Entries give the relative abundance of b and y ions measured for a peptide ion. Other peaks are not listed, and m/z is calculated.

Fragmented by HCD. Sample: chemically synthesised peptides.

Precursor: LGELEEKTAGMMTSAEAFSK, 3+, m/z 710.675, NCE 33
147.113:330 <y(1)+>
171.113:572 <b(2)+>
234.145:457 <y(2)+>
300.155:850 <b(3)+>
381.213:449 <y(3)+>
413.239:57 <b(4)+>
452.250:421 <y(4)+>
486.229:29 <y(9)++>
542.282:225 <b(5)+>
581.293:307 <y(5)+>
652.330:478 <y(6)+>
671.325:182 <b(6)+>
730.350:145 <y(14)++>
739.362:874 <y(7)+>
794.871:101 <y(15)++>
799.420:120 <b(7)+>
840.410:1000 <y(8)+>
859.392:43 <y(16)++>
900.467:118 <b(8)+>
915.934:96 <y(17)++>
971.450:513 <y(9)+>
992.456:37 <b(19)++>
1008.966:124 <y(19)++>
1028.526:257 <b(10)+>
1102.491:103 <y(10)+>
1159.512:365 <y(11)+>
1230.549:165 <y(12)+>
1331.597:163 <y(13)+>

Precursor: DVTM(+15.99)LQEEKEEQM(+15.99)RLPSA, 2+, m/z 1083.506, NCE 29
215.103:172 <b(2)+>
274.140:467 <y(3)+>
316.150:188 <b(3)+>
387.224:138 <y(4)+>
463.186:507 <b(4)+>
543.325:328 <y(5)+>
576.270:318 <b(5)+>
690.360:166 <y(6)+>
704.328:185 <b(6)+>
795.875:151 <y(13)++>
818.419:321 <y(7)+>
833.371:306 <b(7)+>
852.417:410 <y(14)++>
890.398:625 <b(14)++>
925.935:281 <y(15)++>
946.940:1000 <b(15)++>
947.461:741 <y(8)+>
962.414:156 <b(8)+>
976.459:668 <y(16)++>
1025.993:306 <y(17)++>
1038.982:174 <b(17)++>
1076.504:563 <y(9)+>
1204.599:257 <y(10)+>
1219.551:122 <b(10)+>
1333.642:296 <y(11)+>
1462.684:179 <y(12)+>

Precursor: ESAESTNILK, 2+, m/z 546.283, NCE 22
147.113:393 <y(1)+>
217.082:269 <b(2)+>
260.197:328 <y(2)+>
288.119:132 <b(3)+>
417.162:71 <b(4)+>
438.245:167 <y(8)++>
487.324:145 <y(4)+>
588.372:281 <y(5)+>
675.404:1000 <y(6)+>
804.446:289 <y(7)+>
875.483:285 <y(8)+>

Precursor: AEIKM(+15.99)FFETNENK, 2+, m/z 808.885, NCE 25
147.113:65 <y(1)+>
201.087:184 <b(2)+>
261.156:245 <y(2)+>
314.171:128 <b(3)+>
390.198:48 <y(3)+>
442.266:96 <b(4)+>
504.241:99 <y(4)+>
588.255:35 <y(9)++>
589.301:120 <b(5)+>
605.289:217 <y(5)+>
652.303:479 <y(10)++>
678.811:39 <b(11)++>
708.845:1000 <y(11)++>
734.332:163 <y(6)+>
735.832:29 <b(12)++>
736.370:130 <b(6)+>
773.366:78 <y(12)++>
881.400:227 <y(7)+>
883.438:82 <b(7)+>
1012.481:124 <b(8)+>
1028.468:367 <y(8)+>
1175.504:465 <y(9)+>
1227.571:38 <b(10)+>
1303.599:112 <y(10)+>
1356.614:131 <b(11)+>
1416.683:15 <y(11)+>
1470.657:57 <b(12)+>

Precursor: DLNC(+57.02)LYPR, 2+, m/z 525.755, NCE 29
175.119:162 <y(1)+>
229.118:290 <b(2)+>
272.172:642 <y(2)+>
343.161:127 <b(3)+>
354.679:62 <y(5)++>
411.700:57 <y(6)++>
435.235:647 <y(3)+>
503.192:97 <b(4)+>
548.319:634 <y(4)+>
616.276:19 <b(5)+>
708.350:719 <y(5)+>
822.393:1000 <y(6)+>

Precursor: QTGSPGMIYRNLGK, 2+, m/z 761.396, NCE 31
147.113:152 <y(1)+>
204.134:227 <y(2)+>
230.114:249 <b(2)+>
287.135:45 <b(3)+>
317.218:27 <y(3)+>
374.167:254 <b(4)+>
528.241:22 <b(6)+>
574.816:595 <y(10)++>
587.362:99 <y(5)+>
603.290:38 <b(11)++>
618.332:45 <y(11)++>
646.843:188 <y(12)++>
688.343:174 <b(13)++>
697.366:145 <y(13)++>
750.426:309 <y(6)+>
863.510:254 <y(7)+>
994.550:86 <y(8)+>
1051.572:171 <y(9)+>
1148.625:1000 <y(10)+>
1235.656:44 <y(11)+>
1292.678:310 <y(12)+>
1393.726:28 <y(13)+>